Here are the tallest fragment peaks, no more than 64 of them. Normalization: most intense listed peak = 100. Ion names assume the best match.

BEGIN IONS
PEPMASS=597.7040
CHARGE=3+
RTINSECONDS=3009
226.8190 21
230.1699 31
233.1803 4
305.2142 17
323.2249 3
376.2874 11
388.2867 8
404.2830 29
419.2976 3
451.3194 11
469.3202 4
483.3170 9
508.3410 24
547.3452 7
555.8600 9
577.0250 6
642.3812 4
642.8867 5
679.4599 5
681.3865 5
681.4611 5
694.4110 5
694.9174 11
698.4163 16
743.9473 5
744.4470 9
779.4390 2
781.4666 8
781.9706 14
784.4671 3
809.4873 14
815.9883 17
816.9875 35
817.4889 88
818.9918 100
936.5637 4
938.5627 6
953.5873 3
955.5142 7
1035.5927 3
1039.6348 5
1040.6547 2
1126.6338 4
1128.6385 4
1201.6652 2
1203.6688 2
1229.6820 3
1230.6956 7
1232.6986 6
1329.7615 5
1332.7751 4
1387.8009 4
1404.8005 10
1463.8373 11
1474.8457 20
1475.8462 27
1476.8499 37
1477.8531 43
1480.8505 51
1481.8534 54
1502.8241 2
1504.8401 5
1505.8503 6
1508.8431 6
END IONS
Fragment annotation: 305.2142 [whole tag] | 376.2874 [a1] | 404.2830 [b1] | 451.3194 [y1] | 483.3170 [b3(2+)] | 508.3410 [y2] | 547.3452 [b4(2+)] | 642.3812 [b5(2+)] | 642.8867 [b5(2+) M+1] | 681.3865 [y3-NH3] | 694.4110 [y6(2+)] | 698.4163 [y3] | 955.5142 [y5]
Peptide: [+304.2071]-VK[+304.2071]EQW[+3.9949]GK[+304.2071] (confidence 40%)
Observed mass: 1790.090 Da

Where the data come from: Protein digestion was performed with trypsin. Data acquired on Orbitrap Fusion Lumos.